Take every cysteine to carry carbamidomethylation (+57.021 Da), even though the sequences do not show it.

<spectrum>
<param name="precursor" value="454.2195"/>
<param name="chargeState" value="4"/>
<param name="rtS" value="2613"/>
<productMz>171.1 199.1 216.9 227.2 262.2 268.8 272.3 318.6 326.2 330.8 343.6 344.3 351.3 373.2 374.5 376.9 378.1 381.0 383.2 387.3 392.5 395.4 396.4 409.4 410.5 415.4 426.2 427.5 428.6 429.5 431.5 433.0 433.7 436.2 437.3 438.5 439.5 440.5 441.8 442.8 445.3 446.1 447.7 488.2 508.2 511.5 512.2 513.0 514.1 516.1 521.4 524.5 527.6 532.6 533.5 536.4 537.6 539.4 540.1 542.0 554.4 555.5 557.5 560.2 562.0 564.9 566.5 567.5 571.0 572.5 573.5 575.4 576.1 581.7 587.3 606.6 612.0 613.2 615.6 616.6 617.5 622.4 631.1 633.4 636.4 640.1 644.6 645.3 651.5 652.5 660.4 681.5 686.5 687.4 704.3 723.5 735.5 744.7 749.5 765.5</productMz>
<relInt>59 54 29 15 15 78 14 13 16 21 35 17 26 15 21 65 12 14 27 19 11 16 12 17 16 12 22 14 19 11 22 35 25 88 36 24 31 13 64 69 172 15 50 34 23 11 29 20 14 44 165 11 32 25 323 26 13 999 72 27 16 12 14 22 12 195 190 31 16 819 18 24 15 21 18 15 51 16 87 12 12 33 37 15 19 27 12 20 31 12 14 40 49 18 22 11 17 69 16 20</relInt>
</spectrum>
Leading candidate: VVKDEDSEFNDGKFGK, almost certain, 99%
Elemental formula: C79H120N20O29 | Error: -2.3 ppm | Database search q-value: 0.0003 | From protein: ATP-dependent zinc metalloprotease FtsH (ftsH, A0A0H3KEJ6) | Location: 619-634 | Residues whose order the peaks leave open: K3-D6, E8-F9, G12-K13, F14-K16
Identified fragments:
539.4: y14+++
572.5: y15+++
533.5: y14-H2O+++
564.9: y10++
566.5: y15-H2O+++
521.4: y9++
171.1: a2
199.1: b2
651.5: y6
351.3: y3
536.4: y5
765.5: y7
652.5: y6 M+1

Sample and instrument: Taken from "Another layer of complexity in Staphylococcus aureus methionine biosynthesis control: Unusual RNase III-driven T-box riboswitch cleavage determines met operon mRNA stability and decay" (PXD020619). The sample derives from Staphylococcus aureus subsp. aureus str. Newman. Proteolytic enzyme: trypsin. The data were collected using CID fragmentation. The fragment scans are low resolution (about ±0.5 m/z).